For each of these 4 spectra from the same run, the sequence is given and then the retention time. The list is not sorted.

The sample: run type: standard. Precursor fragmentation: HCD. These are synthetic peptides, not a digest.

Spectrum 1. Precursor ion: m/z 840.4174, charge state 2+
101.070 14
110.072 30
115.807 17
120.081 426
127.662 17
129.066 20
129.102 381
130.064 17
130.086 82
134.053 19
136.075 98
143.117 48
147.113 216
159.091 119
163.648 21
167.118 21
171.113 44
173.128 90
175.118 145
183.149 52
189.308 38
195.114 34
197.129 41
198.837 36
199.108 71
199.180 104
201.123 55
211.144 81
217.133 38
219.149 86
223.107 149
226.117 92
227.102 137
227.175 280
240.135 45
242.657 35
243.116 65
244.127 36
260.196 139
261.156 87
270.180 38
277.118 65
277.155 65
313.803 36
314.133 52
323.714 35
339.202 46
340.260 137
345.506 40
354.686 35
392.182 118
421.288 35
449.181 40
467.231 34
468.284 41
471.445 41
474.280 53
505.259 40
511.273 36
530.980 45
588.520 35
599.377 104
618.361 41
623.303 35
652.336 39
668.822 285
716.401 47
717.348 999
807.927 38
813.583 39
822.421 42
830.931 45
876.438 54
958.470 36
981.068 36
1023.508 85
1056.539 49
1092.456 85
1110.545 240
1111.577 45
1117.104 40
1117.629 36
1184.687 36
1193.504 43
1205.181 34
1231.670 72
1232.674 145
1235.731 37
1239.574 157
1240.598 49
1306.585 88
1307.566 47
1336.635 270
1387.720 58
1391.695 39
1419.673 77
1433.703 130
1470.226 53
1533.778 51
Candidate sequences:
1. FVPPESFC[Carbamidomethyl]ELWIR (0.99)
Interpreted peaks: 120.08: imm. F | 159.09: imm. W | 175.12: y1 | 219.15: a2 | 314.13: PES internal | 474.28: y3 | 668.82: y10++ | 716.40: y5 | 717.35: y11++ | 876.44: y6 | 1023.51: y7 | 1110.55: y8 | 1239.57: y9 | 1336.64: y10 | 1433.70: y11
RT (min): 53.4

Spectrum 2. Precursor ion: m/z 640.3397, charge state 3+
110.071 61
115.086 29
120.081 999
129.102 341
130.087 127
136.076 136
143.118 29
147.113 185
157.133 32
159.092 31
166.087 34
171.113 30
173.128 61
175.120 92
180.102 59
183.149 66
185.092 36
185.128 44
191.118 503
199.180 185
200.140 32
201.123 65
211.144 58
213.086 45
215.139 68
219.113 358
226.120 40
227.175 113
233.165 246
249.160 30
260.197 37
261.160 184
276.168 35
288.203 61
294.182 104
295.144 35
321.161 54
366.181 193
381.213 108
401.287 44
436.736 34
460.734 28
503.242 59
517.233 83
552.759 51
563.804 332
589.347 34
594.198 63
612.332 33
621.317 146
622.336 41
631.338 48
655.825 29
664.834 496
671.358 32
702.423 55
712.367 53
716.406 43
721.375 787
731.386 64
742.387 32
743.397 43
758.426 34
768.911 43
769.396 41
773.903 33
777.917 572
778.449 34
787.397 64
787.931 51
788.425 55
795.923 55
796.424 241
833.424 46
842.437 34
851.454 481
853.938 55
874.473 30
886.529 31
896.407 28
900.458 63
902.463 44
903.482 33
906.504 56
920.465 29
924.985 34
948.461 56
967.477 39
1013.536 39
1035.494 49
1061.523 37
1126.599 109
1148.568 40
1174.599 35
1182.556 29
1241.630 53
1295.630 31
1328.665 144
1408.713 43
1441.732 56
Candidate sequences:
1. AFFLLSNGYQRQLSFK (0.90)
Interpreted peaks: 120.08: imm. F | 129.10: y1-H2O | 130.09: y1-NH3 | 136.08: imm. Y | 147.11: y1 | 191.12: a2 | 219.11: b2 | 294.18: y2 | 366.18: b3 | 381.21: y3 | 563.80: y9++ | 655.83: y11-NH3++ | 712.37: y12-NH3++ | 768.91: y13-NH3++ | 833.42: b8-NH3 | 1126.60: y9 | 1408.71: b12-NH3
RT (min): 48.3

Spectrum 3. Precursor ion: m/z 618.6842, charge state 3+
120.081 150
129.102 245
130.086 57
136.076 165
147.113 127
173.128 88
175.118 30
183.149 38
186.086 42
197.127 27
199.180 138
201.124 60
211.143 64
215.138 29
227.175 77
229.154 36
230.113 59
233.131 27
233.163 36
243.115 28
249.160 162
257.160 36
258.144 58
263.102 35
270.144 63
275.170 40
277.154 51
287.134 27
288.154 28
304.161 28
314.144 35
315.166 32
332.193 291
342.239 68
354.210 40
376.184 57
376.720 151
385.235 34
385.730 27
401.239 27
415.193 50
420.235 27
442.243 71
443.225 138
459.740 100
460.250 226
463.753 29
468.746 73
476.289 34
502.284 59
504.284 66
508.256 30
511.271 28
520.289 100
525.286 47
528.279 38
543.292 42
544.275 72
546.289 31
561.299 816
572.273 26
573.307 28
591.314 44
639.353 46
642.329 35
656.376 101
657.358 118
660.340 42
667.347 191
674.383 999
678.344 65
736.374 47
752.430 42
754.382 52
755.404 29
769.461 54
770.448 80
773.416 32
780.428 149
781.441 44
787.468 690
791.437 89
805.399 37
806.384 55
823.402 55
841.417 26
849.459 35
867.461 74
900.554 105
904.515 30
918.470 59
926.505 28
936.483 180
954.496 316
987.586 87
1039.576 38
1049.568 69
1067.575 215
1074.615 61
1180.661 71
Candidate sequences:
1. YLKDFISSLLLTQGQK (0.99)
Interpreted peaks: 120.08: imm. F | 129.10: y1-H2O | 130.09: y1-NH3 | 136.08: imm. Y | 147.11: y1 | 173.13: IS-CO internal | 186.09: QG internal | 197.13: LT-H2O internal | 199.18: LL-CO internal | 201.12: IS internal | 215.14: LT internal | 227.18: LL internal | 230.11: TQ internal | 249.16: a2 | 257.16: y2-H2O | 258.14: y2-NH3 | 263.10: DF internal | 270.14: ISS-H2O internal | 275.17: y2 | 277.15: b2 | 287.13: TQG internal | 288.15: ISS internal | 314.14: QGQ internal | 315.17: y3-NH3 | 332.19: y3 | 376.18: DFI internal | 385.24: y7-H2O++ | 401.24: ISSL internal | 415.19: TQGQ internal | 442.24: y4-H2O | 443.23: y4-NH3 | 460.25: y4 | 468.75: b8-H2O++ | 504.28: LKDF internal | 525.29: b9-H2O++ | 543.29: y5-H2O | 544.28: y5-NH3 | 561.30: y5 | 639.35: a5 | 656.38: y6-H2O | 657.36: y6-NH3 | 667.35: b5 | 674.38: y6 | 752.43: a6 | 769.46: y7-H2O | 770.45: y7-NH3 | 780.43: b6 | 781.44: b14-H2O++ | 787.47: y7 | 849.46: b7-H2O | 867.46: b7 | 900.55: y8 | 936.48: b8-H2O | 954.50: b8 | 987.59: y9 | 1039.58: a9 | 1049.57: b9-H2O | 1067.58: b9 | 1074.62: y10 | 1180.66: b10
RT (min): 53.9

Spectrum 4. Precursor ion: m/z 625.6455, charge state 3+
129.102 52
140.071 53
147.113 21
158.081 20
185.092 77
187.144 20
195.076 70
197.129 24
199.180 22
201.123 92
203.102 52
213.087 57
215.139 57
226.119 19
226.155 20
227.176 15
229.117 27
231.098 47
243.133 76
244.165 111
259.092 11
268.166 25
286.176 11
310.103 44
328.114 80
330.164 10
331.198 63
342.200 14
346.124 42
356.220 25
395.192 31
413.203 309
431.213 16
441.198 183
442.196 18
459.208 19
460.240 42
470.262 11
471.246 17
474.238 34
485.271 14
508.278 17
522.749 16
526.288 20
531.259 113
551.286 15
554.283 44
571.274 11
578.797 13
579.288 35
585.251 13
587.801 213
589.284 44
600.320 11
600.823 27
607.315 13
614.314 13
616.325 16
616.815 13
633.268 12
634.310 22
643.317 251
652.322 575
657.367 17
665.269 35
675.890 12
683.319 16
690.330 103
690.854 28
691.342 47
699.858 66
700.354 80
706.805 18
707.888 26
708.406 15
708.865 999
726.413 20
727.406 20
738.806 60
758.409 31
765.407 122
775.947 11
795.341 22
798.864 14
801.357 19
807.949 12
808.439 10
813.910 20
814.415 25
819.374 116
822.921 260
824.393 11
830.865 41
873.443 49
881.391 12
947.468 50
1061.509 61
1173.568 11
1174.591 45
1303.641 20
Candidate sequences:
1. ETDIIELNKETEESPK (0.99)
Interpreted peaks: 129.10: y1-H2O | 147.11: y1 | 185.09: SP internal | 199.18: II-CO internal | 201.12: DI-CO internal | 203.10: a2 | 213.09: b2-H2O | 215.14: IE-CO internal | 226.16: y2-H2O | 227.18: II internal | 229.12: DI internal | 231.10: b2 | 243.13: IE internal | 244.17: y2 | 259.09: EE internal | 328.11: b3-H2O | 330.16: TDI internal | 331.20: y3 | 342.20: DII internal | 346.12: b3 | 356.22: IIE internal | 431.21: a4 | 441.20: b4-H2O | 459.21: b4 | 460.24: y4 | 470.26: IELN internal | 471.25: DIIE internal | 474.24: y8++ | 485.27: ELNK internal | 522.75: y9-NH3++ | 531.26: y9++ | 554.28: b5-H2O | 571.27: y5-H2O | 578.80: y10-H2O++ | 579.29: y10-NH3++ | 587.80: y10++ | 589.28: y5 | 643.32: y11-H2O++ | 652.32: y11++ | 683.32: b6-H2O | 690.33: y6 | 699.86: y12-H2O++ | 700.35: y12-NH3++ | 708.87: y12++ | 765.41: y13++ | 801.36: y7-H2O | 813.91: y14-H2O++ | 814.42: b7 | 819.37: y7 | 822.92: y14++ | 873.44: y15++ | 947.47: y8 | 1061.51: y9 | 1174.59: y10 | 1303.64: y11
RT (min): 30.5